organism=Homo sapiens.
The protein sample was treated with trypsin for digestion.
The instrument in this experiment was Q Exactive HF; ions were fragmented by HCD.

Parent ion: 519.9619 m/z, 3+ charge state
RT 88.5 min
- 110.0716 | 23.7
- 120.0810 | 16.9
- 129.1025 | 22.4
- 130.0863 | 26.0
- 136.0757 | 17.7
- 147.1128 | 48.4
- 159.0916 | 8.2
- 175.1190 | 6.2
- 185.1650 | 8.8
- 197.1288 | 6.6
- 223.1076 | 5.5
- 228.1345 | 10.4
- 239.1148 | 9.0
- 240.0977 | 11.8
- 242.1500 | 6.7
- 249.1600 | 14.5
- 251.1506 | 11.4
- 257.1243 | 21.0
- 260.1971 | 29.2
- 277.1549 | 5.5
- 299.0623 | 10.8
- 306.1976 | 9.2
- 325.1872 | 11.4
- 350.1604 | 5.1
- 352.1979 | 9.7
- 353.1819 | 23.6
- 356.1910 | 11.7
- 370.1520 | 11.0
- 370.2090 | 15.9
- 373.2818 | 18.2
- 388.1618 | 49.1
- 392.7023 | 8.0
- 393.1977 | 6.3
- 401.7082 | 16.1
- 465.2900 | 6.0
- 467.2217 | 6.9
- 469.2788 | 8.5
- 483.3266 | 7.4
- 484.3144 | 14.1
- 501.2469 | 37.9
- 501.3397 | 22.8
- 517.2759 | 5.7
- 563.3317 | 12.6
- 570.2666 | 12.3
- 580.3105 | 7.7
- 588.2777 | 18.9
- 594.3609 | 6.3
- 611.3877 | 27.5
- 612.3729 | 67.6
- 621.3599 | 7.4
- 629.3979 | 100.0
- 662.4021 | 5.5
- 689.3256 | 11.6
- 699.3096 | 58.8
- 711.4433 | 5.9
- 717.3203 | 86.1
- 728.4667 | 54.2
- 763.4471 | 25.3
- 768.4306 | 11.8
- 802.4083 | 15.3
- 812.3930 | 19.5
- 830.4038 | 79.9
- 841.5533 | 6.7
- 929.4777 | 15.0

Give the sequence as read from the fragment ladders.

Converting the precursor at m/z 519.9619 (3+) to neutral mass gives 1556.864 Da.

Series: y; read from: C-terminus; start: water plus a proton (19.018):
y1 147.1128: +128.0950 = K
y2 260.1971: +113.0843 = L/I
y3 373.2818: +113.0847 = L/I
y4 501.3397: +128.0579 = Q
y5 629.3979: +128.0582 = Q
y6 728.4667: +99.0688 = V
y7 841.5533: +113.0866 = L/I
The last y ion falls 716.32 short of MH+, which corresponds to an unassigned stretch

Start at 1.007 (a proton) and follow the b series from the N-terminus:
b ion 388.1618: +387.1545 = an unassigned stretch
b ion 501.2469: +113.0851 = L/I
b ion 588.2777: +87.0308 = S
b ion 717.3203: +129.0426 = E
b ion 830.4038: +113.0835 = L/I
b ion 929.4777: +99.0739 = V

Partial sequence: <387.1545>LSELVQQLLK. Read L as L or I.

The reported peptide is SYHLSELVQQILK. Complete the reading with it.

387.1545: SYH, 387.154 by calculation
The whole peptide comes to 1556.856 Da, against 1556.864 measured.

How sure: 0.99
Annotation: 147.1128 -> y1 +K, 260.1971 -> y2 +L, 373.2818 -> y3 +I, 501.3397 -> y4 +Q, 629.3979 -> y5 +Q, 728.4667 -> y6 +V, 841.5533 -> y7 +L, 388.1618 -> b3 +SYH, 501.2469 -> b4 +L, 588.2777 -> b5 +S, 717.3203 -> b6 +E, 830.4038 -> b7 +L, 929.4777 -> b8 +V, 129.1025 -> y1-H2O, 130.0863 -> y1-NH3, 483.3266 -> y4-H2O, 484.3144 -> y4-NH3, 612.3729 -> y5-NH3, 711.4433 -> y6-NH3, 370.1520 -> b3-H2O, 570.2666 -> b5-H2O, 699.3096 -> b6-H2O, 350.1604 -> b6-H2O++, 812.3930 -> b7-H2O, 223.1076 -> a2, 689.3256 -> a6, 802.4083 -> a7, 228.1345 -> int VQ, 242.1500 -> int QI, 251.1506 -> int HL, 257.1243 -> int QQ, 356.1910 -> int VQQ, 370.2090 -> int QQI, 467.2217 -> int HLSE, 469.2788 -> int LVQQ, 110.0716 -> imm. H, 136.0757 -> imm. Y